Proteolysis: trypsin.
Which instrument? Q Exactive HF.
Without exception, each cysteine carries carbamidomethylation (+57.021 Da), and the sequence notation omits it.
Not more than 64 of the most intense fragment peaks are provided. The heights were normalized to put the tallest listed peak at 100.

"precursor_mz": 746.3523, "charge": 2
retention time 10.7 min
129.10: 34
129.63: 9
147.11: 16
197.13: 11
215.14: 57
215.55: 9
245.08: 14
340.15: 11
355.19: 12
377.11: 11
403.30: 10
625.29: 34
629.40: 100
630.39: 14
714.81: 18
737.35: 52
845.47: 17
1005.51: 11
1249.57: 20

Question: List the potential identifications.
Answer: EIDECTDPEKKK - confident, 99%

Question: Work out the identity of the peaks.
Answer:
129.10 → y1-H2O
147.11 → y1
215.14 → a2
245.08 → int. DE
340.15 → b3-H2O
355.19 → int. PEK
377.11 → int. CTD
403.30 → y3
625.29 → y10++
629.40 → y5
737.35 → parent-H2O++
845.47 → y7
1005.51 → y8
1249.57 → y10

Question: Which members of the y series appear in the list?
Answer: y1, y3, y5, y7, y8 and y10.

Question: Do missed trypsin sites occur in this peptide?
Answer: missed=2; after K10 and K11.